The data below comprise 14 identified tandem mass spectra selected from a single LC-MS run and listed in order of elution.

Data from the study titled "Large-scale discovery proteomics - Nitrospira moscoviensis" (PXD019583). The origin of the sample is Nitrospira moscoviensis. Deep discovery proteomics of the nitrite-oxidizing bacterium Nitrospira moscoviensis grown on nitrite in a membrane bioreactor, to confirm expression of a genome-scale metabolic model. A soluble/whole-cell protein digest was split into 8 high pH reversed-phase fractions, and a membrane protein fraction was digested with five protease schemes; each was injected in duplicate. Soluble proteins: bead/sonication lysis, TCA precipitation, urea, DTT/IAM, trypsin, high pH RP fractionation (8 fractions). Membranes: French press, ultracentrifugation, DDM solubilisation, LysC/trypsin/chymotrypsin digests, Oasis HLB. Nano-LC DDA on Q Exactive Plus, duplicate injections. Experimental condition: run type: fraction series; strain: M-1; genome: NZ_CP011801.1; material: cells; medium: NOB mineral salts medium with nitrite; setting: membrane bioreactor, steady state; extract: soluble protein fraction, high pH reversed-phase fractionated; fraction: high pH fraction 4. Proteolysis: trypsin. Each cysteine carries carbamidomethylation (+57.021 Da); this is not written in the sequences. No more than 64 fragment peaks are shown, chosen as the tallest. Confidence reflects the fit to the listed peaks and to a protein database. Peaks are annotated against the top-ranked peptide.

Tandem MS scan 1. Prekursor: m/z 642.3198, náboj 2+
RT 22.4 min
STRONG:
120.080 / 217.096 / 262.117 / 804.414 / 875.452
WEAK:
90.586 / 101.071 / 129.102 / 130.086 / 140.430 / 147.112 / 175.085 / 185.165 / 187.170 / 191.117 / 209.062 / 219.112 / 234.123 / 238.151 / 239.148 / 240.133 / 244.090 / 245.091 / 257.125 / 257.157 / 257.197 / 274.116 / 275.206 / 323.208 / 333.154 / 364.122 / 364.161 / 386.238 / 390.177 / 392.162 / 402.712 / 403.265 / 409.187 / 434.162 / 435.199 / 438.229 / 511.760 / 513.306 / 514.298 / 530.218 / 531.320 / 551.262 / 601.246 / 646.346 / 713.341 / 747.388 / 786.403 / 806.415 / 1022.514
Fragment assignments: 147.112 is y1, 275.206 is y2, 403.265 is y3, 531.320 is y4, 646.346 is y5, 747.388 is y6, 804.414 is y7, 402.712 is y7(2+), 875.452 is y8, 438.229 is y8(2+), 1022.514 is y9, 511.760 is y9(2+), 262.117 is b2, 409.187 is b3, 129.102 is y1-18, 130.086 is y1-17, 257.197 is y2-18, 386.238 is y3-17, 513.306 is y4-18, 514.298 is y4-17, 786.403 is y7-18, 245.091 is b2-17, 392.162 is b3-17, 234.123 is a2, 191.117 is internal FA-28, 219.112 is internal FA, 244.090 is internal DQ, 257.125 is internal QQ, 257.157 is internal QK, 333.154 is internal NFA, 390.177 is internal NFAG, 101.071 is Q immonium, 120.080 is F immonium
Candidate sequences:
- FNFAGTDQQKK, confident

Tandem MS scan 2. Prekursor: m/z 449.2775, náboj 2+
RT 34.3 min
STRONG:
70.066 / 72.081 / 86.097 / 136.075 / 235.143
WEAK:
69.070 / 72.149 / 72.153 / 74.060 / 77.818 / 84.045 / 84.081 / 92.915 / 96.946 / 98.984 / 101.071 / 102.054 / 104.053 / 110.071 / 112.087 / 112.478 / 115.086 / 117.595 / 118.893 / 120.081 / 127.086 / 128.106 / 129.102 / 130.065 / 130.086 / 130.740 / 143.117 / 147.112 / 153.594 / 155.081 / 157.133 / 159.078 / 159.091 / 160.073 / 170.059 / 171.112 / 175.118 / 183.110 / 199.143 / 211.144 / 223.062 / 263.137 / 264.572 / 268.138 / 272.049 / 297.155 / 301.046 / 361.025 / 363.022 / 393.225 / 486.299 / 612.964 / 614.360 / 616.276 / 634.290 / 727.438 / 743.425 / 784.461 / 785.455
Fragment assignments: 486.299 is y4, 614.360 is y5, 727.438 is y6, 784.461 is y7, 171.112 is b2, 102.054 is y1-18, 235.143 is y4-17(2+), 143.117 is a2, 211.144 is internal PL, 70.066 is P immonium, 74.060 is T immonium, 84.045 is Q-17 immonium, 86.097 is L/I immonium, 101.071 is Q immonium, 112.087 is R-17 immonium
Candidate sequences:
- LGIQRPLT, probable

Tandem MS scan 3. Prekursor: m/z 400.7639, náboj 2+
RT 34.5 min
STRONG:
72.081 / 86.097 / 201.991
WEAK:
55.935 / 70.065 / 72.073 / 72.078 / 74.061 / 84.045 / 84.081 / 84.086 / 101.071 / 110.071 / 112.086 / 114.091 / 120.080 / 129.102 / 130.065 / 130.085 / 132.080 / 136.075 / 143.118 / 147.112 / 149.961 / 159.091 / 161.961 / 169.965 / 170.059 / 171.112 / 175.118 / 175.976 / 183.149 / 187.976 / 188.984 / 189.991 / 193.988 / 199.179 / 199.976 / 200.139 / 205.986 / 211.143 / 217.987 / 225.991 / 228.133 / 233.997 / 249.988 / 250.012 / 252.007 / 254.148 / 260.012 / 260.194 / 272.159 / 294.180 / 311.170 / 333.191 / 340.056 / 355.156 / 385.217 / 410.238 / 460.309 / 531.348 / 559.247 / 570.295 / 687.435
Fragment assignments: 147.112 is y1, 260.194 is y2, 460.309 is y4, 531.348 is y5, 687.435 is y7, 171.112 is b2, 129.102 is y1-18, 130.085 is y1-17, 143.118 is a2, 228.133 is internal GVA, 254.148 is internal VAT-18, 272.159 is internal VAT, 72.081 is V immonium, 74.061 is T immonium, 84.081 is K-17 immonium, 86.097 is L/I immonium
Candidate sequences:
- LGVATVIK, confident

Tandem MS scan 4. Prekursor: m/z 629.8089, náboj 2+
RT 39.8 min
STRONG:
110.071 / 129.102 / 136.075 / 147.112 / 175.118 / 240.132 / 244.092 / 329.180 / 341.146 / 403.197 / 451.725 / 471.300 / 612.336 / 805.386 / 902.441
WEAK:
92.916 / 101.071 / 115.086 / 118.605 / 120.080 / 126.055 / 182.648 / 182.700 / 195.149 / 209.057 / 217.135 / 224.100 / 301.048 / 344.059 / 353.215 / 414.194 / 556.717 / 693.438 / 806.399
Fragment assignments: 175.118 is y1, 805.386 is y8, 403.197 is y8(2+), 902.441 is y9, 451.725 is y9(2+), 244.092 is b3, 101.071 is a2, 120.080 is F immonium
Candidate sequences:
- AGDLPPGFGSGQR, probable

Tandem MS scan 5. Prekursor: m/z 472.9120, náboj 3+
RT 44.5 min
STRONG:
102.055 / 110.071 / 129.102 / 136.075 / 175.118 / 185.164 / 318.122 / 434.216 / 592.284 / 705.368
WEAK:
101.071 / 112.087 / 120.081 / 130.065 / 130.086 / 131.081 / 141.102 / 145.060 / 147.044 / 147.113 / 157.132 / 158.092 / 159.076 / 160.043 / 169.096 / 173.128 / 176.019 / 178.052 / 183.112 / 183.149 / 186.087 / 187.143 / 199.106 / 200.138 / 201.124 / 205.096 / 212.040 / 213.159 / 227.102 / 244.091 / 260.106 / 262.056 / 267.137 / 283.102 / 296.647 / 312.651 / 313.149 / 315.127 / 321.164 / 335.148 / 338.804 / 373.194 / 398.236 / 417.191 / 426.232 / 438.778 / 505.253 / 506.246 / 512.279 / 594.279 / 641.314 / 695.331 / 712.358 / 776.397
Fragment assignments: 175.118 is y1, 335.148 is y2, 434.216 is y3, 505.253 is y4, 592.284 is y5, 296.647 is y5(2+), 705.368 is y6, 776.397 is y7, 213.159 is b2, 398.236 is b4, 512.279 is b5, 712.358 is b7, 158.092 is y1-17, 318.122 is y2-17, 417.191 is y3-17, 594.279 is y11-17(2+), 695.331 is b7-17, 185.164 is a2, 131.081 is internal SA-28, 159.076 is internal SA, 173.128 is internal IS-28, 183.112 is internal IS-18, 186.087 is internal GQ, 201.124 is internal IS, 244.091 is internal NE, 260.106 is internal VC, 315.127 is internal NEA, 101.071 is Q immonium, 102.055 is E immonium, 112.087 is R-17 immonium
Candidate sequences:
- VIGQNEAISAVCR, confident

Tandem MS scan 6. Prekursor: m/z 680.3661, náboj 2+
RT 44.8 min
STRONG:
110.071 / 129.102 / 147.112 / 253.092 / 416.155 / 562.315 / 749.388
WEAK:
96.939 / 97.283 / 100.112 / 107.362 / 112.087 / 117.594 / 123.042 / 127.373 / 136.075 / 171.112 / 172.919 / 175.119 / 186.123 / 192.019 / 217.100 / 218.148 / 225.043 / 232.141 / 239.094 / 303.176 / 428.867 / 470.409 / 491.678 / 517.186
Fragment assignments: 147.112 is y1, 218.148 is y2, 562.315 is y6, 253.092 is b2, 416.155 is b3, 129.102 is y1-18, 110.071 is H immonium, 136.075 is Y immonium
Candidate sequences:
- DHYAVLVGSVTAK, probable

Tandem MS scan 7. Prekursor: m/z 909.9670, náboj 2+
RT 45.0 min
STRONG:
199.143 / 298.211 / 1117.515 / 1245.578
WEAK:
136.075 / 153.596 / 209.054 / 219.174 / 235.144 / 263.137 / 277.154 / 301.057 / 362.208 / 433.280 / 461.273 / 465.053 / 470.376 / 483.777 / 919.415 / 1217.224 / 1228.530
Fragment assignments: 919.415 is y9, 1117.515 is y11, 1245.578 is y12, 199.143 is b2, 298.211 is b3, 461.273 is b4, 433.280 is a4, 235.144 is internal VY-28, 263.137 is internal VY, 277.154 is internal YL, 362.208 is internal VVY, 136.075 is Y immonium
Candidate sequences:
- VVVYLQPTSGAEQTNGR, probable

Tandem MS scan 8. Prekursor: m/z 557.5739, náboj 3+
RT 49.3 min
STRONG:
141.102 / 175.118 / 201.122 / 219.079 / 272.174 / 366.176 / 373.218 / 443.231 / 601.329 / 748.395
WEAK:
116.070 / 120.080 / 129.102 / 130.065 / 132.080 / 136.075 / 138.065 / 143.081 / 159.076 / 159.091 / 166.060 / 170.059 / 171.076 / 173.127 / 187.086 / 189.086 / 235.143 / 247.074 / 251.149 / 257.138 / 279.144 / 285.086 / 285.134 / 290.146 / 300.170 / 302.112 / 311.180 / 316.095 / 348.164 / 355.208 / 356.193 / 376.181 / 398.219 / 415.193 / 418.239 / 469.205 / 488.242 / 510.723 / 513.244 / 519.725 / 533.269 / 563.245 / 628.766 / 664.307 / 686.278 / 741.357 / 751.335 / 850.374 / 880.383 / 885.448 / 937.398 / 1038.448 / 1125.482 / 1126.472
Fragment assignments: 175.118 is y1, 290.146 is y2, 418.239 is y3, 533.269 is y4, 664.307 is y5, 751.335 is y6, 880.383 is y7, 937.398 is y8, 469.205 is y8(2+), 1038.448 is y9, 519.725 is y9(2+), 1125.482 is y10, 563.245 is y10(2+), 628.766 is y11(2+), 686.278 is y12(2+), 300.170 is b2, 415.193 is b3, 510.723 is y9-18(2+), 272.174 is a2, 159.091 is W immonium
Candidate sequences:
- LWDMSTGESMDKDR, confident
Likely co-fragmented peptide: DIHFLDPTR (2+, m/z 557.28): 366.176 is b3, 373.218 is y3, 488.242 is y4, 513.244 is b4, 601.329 is y5, 741.357 is b6, 748.395 is y6

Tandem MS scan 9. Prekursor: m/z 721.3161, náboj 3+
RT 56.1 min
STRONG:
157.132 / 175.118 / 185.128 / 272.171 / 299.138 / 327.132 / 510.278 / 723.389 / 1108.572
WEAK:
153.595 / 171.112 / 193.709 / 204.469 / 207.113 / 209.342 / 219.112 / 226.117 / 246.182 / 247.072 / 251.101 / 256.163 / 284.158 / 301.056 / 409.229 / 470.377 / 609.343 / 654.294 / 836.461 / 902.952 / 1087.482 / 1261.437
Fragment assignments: 175.118 is y1, 272.171 is y2, 409.229 is y3, 510.278 is y4, 609.343 is y5, 723.389 is y6, 836.461 is y7, 1108.572 is y10, 327.132 is b2, 299.138 is a2, 247.072 is internal MD
Candidate sequences:
- YYMDYTGCGNTLNVTHPR, confident

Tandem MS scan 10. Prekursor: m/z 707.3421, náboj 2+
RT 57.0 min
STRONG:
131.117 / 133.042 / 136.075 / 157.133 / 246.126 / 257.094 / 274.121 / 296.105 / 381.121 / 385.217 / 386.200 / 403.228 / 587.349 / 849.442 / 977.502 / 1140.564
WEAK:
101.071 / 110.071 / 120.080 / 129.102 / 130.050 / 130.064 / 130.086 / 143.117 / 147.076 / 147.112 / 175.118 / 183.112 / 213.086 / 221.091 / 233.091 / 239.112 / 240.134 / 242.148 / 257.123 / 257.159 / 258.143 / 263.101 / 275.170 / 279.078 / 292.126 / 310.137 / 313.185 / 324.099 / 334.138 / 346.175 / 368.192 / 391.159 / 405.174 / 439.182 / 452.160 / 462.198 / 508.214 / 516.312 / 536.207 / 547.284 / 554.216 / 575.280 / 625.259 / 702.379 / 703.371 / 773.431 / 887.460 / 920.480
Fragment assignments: 147.112 is y1, 275.170 is y2, 403.228 is y3, 516.312 is y4, 587.349 is y5, 702.379 is y6, 849.442 is y7, 920.480 is y8, 977.502 is y9, 1140.564 is y10, 274.121 is b2, 129.102 is y1-18, 130.086 is y1-17, 257.159 is y2-18, 258.143 is y2-17, 385.217 is y3-18, 386.200 is y3-17, 246.126 is a2, 221.091 is internal YG, 242.148 is internal IQ, 257.123 is internal QQ, 263.101 is internal FD, 292.126 is internal YGA, 296.105 is internal CY-28, 313.185 is internal AIQ, 324.099 is internal CY, 334.138 is internal AFD, 381.121 is internal CYG, 391.159 is internal GAFD, 405.174 is internal AFDA, 452.160 is internal CYGA, 101.071 is Q immonium, 120.080 is F immonium, 133.042 is C(cam) immonium, 136.075 is Y immonium
Candidate sequences:
- ICYGAFDAIQQK, confident

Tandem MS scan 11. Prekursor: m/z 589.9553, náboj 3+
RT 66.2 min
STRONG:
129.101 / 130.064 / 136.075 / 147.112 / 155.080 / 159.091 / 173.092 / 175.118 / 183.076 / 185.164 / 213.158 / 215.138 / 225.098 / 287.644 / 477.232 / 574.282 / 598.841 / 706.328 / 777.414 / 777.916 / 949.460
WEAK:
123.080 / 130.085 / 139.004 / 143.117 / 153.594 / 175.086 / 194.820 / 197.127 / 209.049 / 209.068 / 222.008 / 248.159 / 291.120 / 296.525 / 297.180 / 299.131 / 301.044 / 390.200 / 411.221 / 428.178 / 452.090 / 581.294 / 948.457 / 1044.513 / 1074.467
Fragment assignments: 147.112 is y1, 390.200 is y3, 477.232 is y4, 574.282 is y5, 287.644 is y5(2+), 1044.513 is y9, 129.101 is y1-18, 130.085 is y1-17, 183.076 is b2-18, 706.328 is b6-18, 948.457 is b8-18, 173.092 is a2, 299.131 is internal PSN, 428.178 is internal PSNE, 159.091 is W immonium, 949.460 is b8-18 iso1
Candidate sequences:
- EAWLHSLELDPSNEK, probable

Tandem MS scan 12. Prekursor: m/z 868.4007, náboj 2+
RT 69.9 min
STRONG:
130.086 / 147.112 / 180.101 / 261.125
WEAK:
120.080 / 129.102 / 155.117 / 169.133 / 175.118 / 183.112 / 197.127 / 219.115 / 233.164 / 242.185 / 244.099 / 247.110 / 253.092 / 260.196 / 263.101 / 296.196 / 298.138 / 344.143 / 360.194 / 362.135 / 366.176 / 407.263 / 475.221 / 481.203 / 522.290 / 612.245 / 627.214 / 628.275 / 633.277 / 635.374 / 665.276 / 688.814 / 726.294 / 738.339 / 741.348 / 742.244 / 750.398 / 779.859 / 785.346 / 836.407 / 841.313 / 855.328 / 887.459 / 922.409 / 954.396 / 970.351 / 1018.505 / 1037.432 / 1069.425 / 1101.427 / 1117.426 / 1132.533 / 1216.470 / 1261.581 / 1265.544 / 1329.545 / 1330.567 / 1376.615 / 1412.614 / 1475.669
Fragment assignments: 147.112 is y1, 260.196 is y2, 407.263 is y3, 522.290 is y4, 635.374 is y5, 750.398 is y6, 887.459 is y7, 1018.505 is y8, 1132.533 is y9, 1261.581 is y10, 1376.615 is y11, 688.814 is y11(2+), 1475.669 is y12, 738.339 is y12(2+), 261.125 is b2, 360.194 is b3, 475.221 is b4, 1101.427 is b9, 1329.545 is b11, 665.276 is b11(2+), 129.102 is y1-18, 130.086 is y1-17, 242.185 is y2-18, 197.127 is b2-64, 296.196 is b3-64, 785.346 is b7-64, 922.409 is b8-64, 1037.432 is b9-64, 1265.544 is b11-64, 1412.614 is b12-64, 836.407 is precursor-64(2+), 219.115 is internal M(ox)V-28, 247.110 is internal M(ox)V, 253.092 is internal HD, 263.101 is internal DF, 344.143 is internal VDE, 362.135 is internal M(ox)VD, 366.176 is internal HDI, 481.203 is internal HDID, 120.080 is F immonium
Candidate sequences:
- IM(ox)VDENMHDIDFLK, confident

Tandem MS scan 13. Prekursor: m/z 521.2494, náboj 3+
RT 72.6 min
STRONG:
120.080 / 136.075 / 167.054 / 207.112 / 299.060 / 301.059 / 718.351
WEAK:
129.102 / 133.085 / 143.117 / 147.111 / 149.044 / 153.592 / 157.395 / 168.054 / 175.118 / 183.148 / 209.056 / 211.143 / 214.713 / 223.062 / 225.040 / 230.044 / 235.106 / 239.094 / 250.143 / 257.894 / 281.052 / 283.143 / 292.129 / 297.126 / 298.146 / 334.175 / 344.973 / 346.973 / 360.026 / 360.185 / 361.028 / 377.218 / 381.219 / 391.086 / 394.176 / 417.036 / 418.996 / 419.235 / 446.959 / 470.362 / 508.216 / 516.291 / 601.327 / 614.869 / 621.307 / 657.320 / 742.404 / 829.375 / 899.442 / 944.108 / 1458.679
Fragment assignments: 147.111 is y1, 394.176 is y3, 508.216 is y4, 621.307 is y5, 718.351 is y6, 235.106 is b2, 292.129 is b3, 129.102 is y1-18, 829.375 is y7-18, 207.112 is a2, 334.175 is internal YGL, 120.080 is F immonium, 136.075 is Y immonium
Candidate sequences:
- AYGLYFEPLNCSK, confident

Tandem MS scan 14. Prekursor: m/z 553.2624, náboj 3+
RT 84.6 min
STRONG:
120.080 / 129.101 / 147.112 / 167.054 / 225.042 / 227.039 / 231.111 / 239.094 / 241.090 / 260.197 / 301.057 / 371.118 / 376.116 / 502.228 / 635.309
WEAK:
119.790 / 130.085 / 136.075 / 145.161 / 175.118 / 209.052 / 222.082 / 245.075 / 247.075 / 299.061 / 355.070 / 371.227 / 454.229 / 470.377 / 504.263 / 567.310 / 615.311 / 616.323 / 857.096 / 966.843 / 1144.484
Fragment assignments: 147.112 is y1, 260.197 is y2, 504.263 is y4, 635.309 is y5, 129.101 is y1-18, 130.085 is y1-17, 371.227 is y3-18, 502.228 is b4-18, 615.311 is b5-18, 376.116 is internal MDE, 120.080 is F immonium
Candidate sequences:
- EFKDIDQFMDELK, probable